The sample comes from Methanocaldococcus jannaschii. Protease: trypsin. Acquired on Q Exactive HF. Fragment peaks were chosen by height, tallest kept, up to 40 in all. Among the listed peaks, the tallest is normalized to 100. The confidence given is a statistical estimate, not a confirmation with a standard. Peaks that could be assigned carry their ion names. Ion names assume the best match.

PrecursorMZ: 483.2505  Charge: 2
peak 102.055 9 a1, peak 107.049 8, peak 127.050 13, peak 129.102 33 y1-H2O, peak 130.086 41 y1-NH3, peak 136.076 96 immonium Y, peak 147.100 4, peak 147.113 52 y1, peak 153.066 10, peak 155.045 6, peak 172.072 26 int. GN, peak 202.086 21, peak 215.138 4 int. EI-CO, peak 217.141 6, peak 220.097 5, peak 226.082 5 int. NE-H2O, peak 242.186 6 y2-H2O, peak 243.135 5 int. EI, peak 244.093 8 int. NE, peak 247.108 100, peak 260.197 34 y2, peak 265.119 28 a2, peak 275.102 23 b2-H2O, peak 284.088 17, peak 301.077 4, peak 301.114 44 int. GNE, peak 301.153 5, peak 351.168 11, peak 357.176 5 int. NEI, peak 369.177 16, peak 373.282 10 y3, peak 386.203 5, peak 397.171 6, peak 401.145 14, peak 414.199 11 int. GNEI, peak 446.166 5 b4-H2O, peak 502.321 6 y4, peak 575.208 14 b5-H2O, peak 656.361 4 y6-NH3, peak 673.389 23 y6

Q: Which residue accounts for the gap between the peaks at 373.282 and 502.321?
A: Gap 129.039: glutamate (E), residue mass 129.043.

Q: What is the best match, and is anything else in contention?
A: EYGNEILK
Probability correct: 0.99

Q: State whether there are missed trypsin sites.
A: None.

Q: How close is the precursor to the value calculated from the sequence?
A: Calculated m/z 483.2506 implies an error of -0.1 ppm.